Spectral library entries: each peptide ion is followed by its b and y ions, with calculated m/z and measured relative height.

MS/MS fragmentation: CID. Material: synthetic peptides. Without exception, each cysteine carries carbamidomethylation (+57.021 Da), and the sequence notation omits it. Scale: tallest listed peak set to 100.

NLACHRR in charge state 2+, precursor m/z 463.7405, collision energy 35
175.119 , 70 y1
228.134 , 44 b2
298.634 , 1 b5++
299.171 , 27 b3
314.658 , 15 y4++
331.220 , 7 y2
350.177 , 36 y5++
376.685 , 15 b6++
406.719 , 24 y6++
459.202 , 1 b4
468.279 , 4 y3
596.261 , 8 b5
628.310 , 12 y4
699.347 , 10 y5
752.362 , 100 b6

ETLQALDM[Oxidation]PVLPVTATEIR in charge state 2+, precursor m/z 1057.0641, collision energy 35
344.182 , 1 b3
417.246 , 1 y3
472.240 , 1 b4
500.295 , 1 y9++
518.293 , 3 y4
543.277 , 2 b5
589.330 , 3 y5
598.356 , 1 y11++
656.361 , 3 b6
690.378 , 11 y6
729.387 , 1 y13++
771.388 , 5 b7
789.446 , 2 y7
821.448 , 2 y15++
885.477 , 6 y16++
886.499 , 100 y8
918.424 , 17 b8
942.019 , 2 y17++
992.543 , 1 y18++
999.583 , 26 y9
1015.477 , 1 b9
1098.652 , 4 y10
1114.545 , 10 b10
1195.704 , 76 y11
1227.629 , 29 b11
1324.682 , 1 b12
1342.740 , 19 y12
1423.750 , 5 b13
1457.767 , 22 y13
1524.798 , 1 b14
1570.851 , 8 y14
1595.835 , 2 b15
1641.888 , 5 y15
1696.883 , 1 b16
1769.947 , 1 y16
1825.925 , 1 b17
1939.009 , 2 b18

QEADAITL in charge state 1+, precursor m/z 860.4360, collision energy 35
258.108 , 5 b2
329.146 , 7 b3
346.234 , 1 y3
417.271 , 1 y4
444.173 , 10 b4
515.210 , 19 b5
532.298 , 1 y5
603.335 , 5 y6
628.294 , 100 b6
729.341 , 45 b7
732.377 , 1 y7

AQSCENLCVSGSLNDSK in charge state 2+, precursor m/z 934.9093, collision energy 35
287.135 , 2 b3
349.172 , 4 y3
404.196 , 1 y8++
447.166 , 2 b4
463.215 , 13 y4
576.208 , 16 b5
576.299 , 16 y5
590.287 , 1 y11++
647.309 , 1 y12++
663.331 , 14 y6
690.251 , 4 b6
720.352 , 36 y7
791.845 , 4 y14++
803.335 , 19 b7
807.384 , 100 y8
835.361 , 37 y15++
899.391 , 6 y16++
906.453 , 33 y9
963.366 , 7 b8
1062.434 , 24 b9
1066.483 , 76 y10
1149.466 , 12 b10
1179.567 , 17 y11
1206.488 , 3 b11
1293.520 , 25 b12
1293.610 , 25 y12
1406.604 , 7 b13
1422.653 , 8 y13
1520.647 , 5 b14
1582.684 , 6 y14
1635.674 , 13 b15
1669.716 , 12 y15
1722.706 , 2 b16

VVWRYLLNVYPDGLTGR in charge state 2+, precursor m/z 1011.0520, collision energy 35
333.188 , 1 y3
385.223 , 1 b3
446.272 , 1 y4
489.256 , 1 y9++
503.294 , 76 y5
522.803 , 1 b8++
541.325 , 4 b4
546.278 , 1 y10++
572.337 , 1 b9++
602.820 , 1 y11++
618.321 , 2 y6
659.362 , 1 y12++
702.395 , 1 b11++
704.388 , 2 b5
715.373 , 13 y7
788.420 , 1 b13++
817.472 , 3 b6
818.944 , 4 y14++
878.437 , 13 y8
895.485 , 1 b15++
911.984 , 2 y15++
930.556 , 5 b7
961.518 , 2 y16++
977.505 , 6 y9
1044.599 , 5 b8
1091.548 , 11 y10
1143.667 , 10 b9
1204.632 , 8 y11
1306.731 , 23 b10
1317.716 , 6 y12
1403.783 , 1 b11
1480.779 , 10 y13
1518.810 , 100 b12
1575.832 , 2 b13
1688.916 , 2 b14
1789.964 , 1 b15
1846.985 , 2 b16

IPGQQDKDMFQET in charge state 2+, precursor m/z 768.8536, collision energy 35
249.108 , 1 y2
268.166 , 1 b3
377.167 , 5 y3
384.206 , 1 b7++
396.224 , 4 b4
441.719 , 1 b8++
449.702 , 1 y7++
507.216 , 6 y8++
507.240 , 6 b9++
524.235 , 13 y4
524.283 , 13 b5
571.245 , 4 y9++
580.774 , 5 b10++
635.274 , 10 y10++
639.310 , 21 b6
644.803 , 20 b11++
655.276 , 7 y5
663.785 , 2 y11++
709.324 , 100 b12++
712.312 , 80 y12++
767.405 , 1 b7
770.303 , 1 y6
882.432 , 16 b8
898.398 , 10 y7
1013.424 , 32 y8
1013.472 , 32 b9
1141.483 , 6 y9
1160.541 , 38 b10
1269.542 , 1 y10
1288.599 , 21 b11
1326.563 , 9 y11
1417.642 , 1 b12
1423.616 , 1 y12

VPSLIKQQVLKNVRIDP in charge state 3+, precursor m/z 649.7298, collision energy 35
197.128 , 3 b2
231.098 , 1 y2
284.160 , 4 b3
300.179 , 1 y5++
319.715 , 1 b6++
357.201 , 1 y6++
397.245 , 8 b4
421.248 , 7 y7++
497.308 , 4 b9++
500.283 , 5 y4
510.329 , 10 b5
527.324 , 16 y9++
553.850 , 17 b10++
591.354 , 17 y10++
599.351 , 18 y5
638.424 , 19 b6
655.383 , 5 y11++
674.919 , 9 b12++
713.394 , 34 y6
719.430 , 32 y12++
724.453 , 6 b13++
766.482 , 4 b7
775.972 , 43 y13++
802.504 , 6 b14++
832.515 , 11 y14++
841.489 , 24 y7
859.046 , 22 b15++
876.031 , 100 y15++
894.541 , 3 b8
916.559 , 55 b16++
924.557 , 32 y16++
954.573 , 11 y8
993.609 , 7 b9
1053.641 , 4 y9
1106.693 , 5 b10
1181.700 , 1 y10

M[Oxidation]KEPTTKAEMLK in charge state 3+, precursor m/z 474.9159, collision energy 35
138.572 , 1 b2++
147.113 , 9 y1
196.122 , 1 y3++
203.094 , 1 b3++
251.620 , 2 b4++
260.197 , 12 y2
276.138 , 20 b2
296.162 , 4 y5++
302.144 , 4 b5++
360.210 , 15 y6++
391.237 , 18 y3
405.180 , 59 b3
410.733 , 19 y7++
416.715 , 2 b7++
452.234 , 13 b8++
461.257 , 7 y8++
502.233 , 10 b4
509.784 , 100 y9++
516.755 , 9 b9++
520.280 , 13 y4
574.305 , 50 y10++
582.275 , 51 b10++
591.317 , 66 y5
603.281 , 11 b5
638.817 , 54 b11++
704.328 , 17 b6
719.412 , 14 y6
820.460 , 10 y7
832.423 , 2 b7
903.460 , 1 b8
921.507 , 1 y8
1018.560 , 4 y9
1032.503 , 1 b9
1147.603 , 1 y10
1163.543 , 1 b10

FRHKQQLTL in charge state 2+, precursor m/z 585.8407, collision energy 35
233.150 , 4 y2
285.169 , 1 b4++
304.177 , 12 b2
346.234 , 1 y3
349.198 , 1 b5++
413.228 , 7 b6++
434.256 , 1 y7++
441.236 , 5 b3
469.770 , 70 b7++
474.292 , 3 y4
520.293 , 100 b8++
569.331 , 21 b4
602.351 , 2 y5
697.389 , 12 b5
730.446 , 3 y6
825.448 , 7 b6
867.505 , 10 y7
938.532 , 4 b7
1023.606 , 1 y8
1039.580 , 1 b8